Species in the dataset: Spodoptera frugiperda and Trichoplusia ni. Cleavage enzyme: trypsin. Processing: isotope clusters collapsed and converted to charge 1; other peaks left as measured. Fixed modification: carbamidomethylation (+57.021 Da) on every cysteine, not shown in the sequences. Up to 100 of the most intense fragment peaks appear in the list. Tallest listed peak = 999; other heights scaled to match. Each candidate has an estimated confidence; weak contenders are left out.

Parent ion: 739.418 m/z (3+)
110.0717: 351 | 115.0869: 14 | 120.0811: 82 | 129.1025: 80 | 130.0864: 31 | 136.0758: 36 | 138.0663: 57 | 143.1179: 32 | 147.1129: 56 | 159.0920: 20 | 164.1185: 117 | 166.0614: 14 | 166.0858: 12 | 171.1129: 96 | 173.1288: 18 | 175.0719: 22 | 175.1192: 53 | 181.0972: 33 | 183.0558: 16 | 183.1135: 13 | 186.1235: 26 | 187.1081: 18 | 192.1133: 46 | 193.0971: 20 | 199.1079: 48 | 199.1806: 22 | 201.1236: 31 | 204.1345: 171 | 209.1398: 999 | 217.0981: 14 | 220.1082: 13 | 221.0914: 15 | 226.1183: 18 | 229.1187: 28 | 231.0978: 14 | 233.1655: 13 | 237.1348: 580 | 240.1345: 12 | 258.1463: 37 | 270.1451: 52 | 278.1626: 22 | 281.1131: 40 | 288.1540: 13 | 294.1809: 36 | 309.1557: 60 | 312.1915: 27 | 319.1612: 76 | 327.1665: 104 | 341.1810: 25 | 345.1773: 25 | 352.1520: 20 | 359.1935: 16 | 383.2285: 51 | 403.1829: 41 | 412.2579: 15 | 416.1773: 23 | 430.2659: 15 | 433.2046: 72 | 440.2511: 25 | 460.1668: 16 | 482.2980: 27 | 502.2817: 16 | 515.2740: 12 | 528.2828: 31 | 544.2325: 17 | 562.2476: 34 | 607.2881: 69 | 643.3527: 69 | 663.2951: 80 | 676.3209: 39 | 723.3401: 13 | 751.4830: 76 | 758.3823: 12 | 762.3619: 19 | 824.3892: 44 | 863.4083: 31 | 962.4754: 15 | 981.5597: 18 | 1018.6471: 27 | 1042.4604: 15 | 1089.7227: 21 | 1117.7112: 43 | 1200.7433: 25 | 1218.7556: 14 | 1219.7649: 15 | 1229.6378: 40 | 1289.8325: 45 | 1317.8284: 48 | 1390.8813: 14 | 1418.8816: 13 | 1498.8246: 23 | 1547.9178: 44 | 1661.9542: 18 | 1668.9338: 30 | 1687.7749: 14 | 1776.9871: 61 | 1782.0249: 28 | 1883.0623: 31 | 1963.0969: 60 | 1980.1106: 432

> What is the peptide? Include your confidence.
HVPTLAVLRPGIVTVTENDGK
How sure: 99%

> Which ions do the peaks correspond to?
ion	m/z
a2	209.1398
b2	237.1348
y19	1980.1106
imm. H	110.0717
y2	204.1345
internal AV	171.1129
y1-H2O	129.1025
y6	663.2951
y3	319.1612
y4	433.2046
y19-NH3	1963.0969
y1	147.1129
internal PTLA	383.2285
internal PT	199.1079
y12	1229.6378
internal PTL-H2O	294.1809
y5	562.2476
internal PT-H2O	181.0972
internal AV-CO	143.1179
y1-NH3	130.0864
y8	863.4083
y18	1883.0623
internal VT	201.1236
y16	1668.9338
y17	1782.0249
internal PTLAV	482.2980
internal PTL	312.1915
y2-H2O	186.1235
y4-NH3	416.1773
y14	1498.8246
y7	762.3619
internal VT-CO	173.1288
y19-H2O²⁺	981.5597
y2-NH3	187.1081
y5-H2O	544.2325
internal TEND	460.1668
y9	962.4754
internal TE	231.0978
internal VT-H2O	183.1135

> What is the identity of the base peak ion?
m/z 209.1398 is labelled a2, which refers to the first 2 residues (HV), charge 1+, minus CO.

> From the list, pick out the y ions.
y1, y2, y3, y4, y5, y6, y7, y8, y9, y12, y14, y16, y17, y18 and y19.

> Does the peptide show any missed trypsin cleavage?
No site was missed.